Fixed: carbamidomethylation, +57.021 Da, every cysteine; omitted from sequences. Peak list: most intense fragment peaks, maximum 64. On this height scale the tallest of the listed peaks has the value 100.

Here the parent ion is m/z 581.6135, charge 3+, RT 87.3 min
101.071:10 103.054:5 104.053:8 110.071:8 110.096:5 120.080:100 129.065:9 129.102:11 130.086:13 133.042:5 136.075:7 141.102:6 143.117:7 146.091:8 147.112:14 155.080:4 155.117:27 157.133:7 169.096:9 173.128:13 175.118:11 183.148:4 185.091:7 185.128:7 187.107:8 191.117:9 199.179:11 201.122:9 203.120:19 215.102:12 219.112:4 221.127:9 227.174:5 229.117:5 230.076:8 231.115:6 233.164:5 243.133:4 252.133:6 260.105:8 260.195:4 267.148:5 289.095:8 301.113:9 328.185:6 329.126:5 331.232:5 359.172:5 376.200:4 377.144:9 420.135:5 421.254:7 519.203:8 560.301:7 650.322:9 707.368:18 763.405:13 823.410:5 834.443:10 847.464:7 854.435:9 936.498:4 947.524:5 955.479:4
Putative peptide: VMQCPATTFFNDAIK
Confidence in the match: secure, 99%
Molecular formula: C77H119N19O23S2
Theoretical neutral mass: 1741.8168 Da
Precursor mass error: +1.1 ppm
Termini: one end was not made by the enzyme
Stretches of unproven order: V1-M2, P5-T7, N11-D12
Fragment assignments: 101.07 -> immonium Q, 104.05 -> immonium M, 120.08 -> immonium F, 129.10 -> y1-H2O, 130.09 -> y1-NH3, 133.04 -> immonium C(cam), 147.11 -> y1, 203.12 -> a2, 231.12 -> b2, 260.20 -> y2, 301.11 -> internal-NDA, 329.13 -> internal-CPA, 331.23 -> y3, 359.17 -> b3, 377.14 -> internal-FND, 420.14 -> internal-MQC, 519.20 -> b4, 560.30 -> y5, 707.37 -> y6, 854.44 -> y7, 955.48 -> y8

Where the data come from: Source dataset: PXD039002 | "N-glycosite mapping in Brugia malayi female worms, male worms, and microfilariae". Taxon: Brugia malayi. Experimental condition: material: microfilariae; time: microfilariae; treatment: PNGase F deglycosylation in 18O water; extract: total tryptic peptides (no enrichment). The protease used was trypsin. MS2 spectra: HCD, acquired on Q Exactive.